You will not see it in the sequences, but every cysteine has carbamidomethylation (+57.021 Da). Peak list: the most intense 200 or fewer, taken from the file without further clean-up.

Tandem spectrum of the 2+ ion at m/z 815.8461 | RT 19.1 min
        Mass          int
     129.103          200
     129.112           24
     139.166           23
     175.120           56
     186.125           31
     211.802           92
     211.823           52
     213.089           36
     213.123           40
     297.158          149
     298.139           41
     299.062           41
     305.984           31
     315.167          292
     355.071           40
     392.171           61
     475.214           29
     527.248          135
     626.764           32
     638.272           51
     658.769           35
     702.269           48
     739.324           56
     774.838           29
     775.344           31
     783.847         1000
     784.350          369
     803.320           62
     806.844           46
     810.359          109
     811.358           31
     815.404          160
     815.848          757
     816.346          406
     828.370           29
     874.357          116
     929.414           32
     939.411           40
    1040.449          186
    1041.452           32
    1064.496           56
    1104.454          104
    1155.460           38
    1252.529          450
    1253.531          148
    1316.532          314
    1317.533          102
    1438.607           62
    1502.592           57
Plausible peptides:
#1 KGEPDTEATYM(ox)GCR, 0.99
Modifications: oxidation on M11 | Intensity explained: 85% | Bonds covered: 9 of 13 | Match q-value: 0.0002 | Protein: Anaerobic ribonucleoside triphosphate reductase (nrdD, Q18CJ6) | Residues: 446-459
Interpreted peaks: 175.120 = y1+, 392.171 = y3+, 702.269 = y5+, 803.320 = y6+, 874.357 = y7+, 1104.454 = y9+, 1316.532 = y11+, 658.769 = y11++, 1502.592 = y13+, 186.125 = b2+, 315.167 = b3+, 527.248 = b5+, 828.370 = b8+, 929.414 = b9+, 638.272 = y5-CH4SO+, 1040.449 = y9-CH4SO+, 1252.529 = y11-CH4SO+, 626.764 = y11-CH4SO++, 297.158 = b3-H2O+, 298.139 = b3-NH3+, 739.324 = b7-H2O+, 810.359 = b8-H2O+, 783.847 = p-CH4SO++, 806.844 = p-H2O++, 815.848 = p++, 213.089 = PD internal, 129.112 = immonium R, 784.350 = p-CH4SO++ isotope, 811.358 = b8-H2O+ isotope, 816.346 = p++ isotope, 1041.452 = y9-CH4SO+ isotope, 1253.531 = y11-CH4SO+ isotope, 1317.533 = y11+ isotope

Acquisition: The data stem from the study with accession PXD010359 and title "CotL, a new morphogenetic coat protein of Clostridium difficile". Taxon: Clostridioides difficile 630. Spore protein pellets in 8 M urea/100 mM NH4HCO3, sonicated, reduced (TCEP), alkylated (iodoacetamide), digested with Lys-C then trypsin, C18 desalted; nLC-1000 coupled to Q Exactive HF, DDA. Recorded for this sample: strain: 630; material: spores; extract: total spore proteins, urea 8 M. The proteins had been digested by trypsin. Fragmentation: HCD; instrument: Q Exactive HF.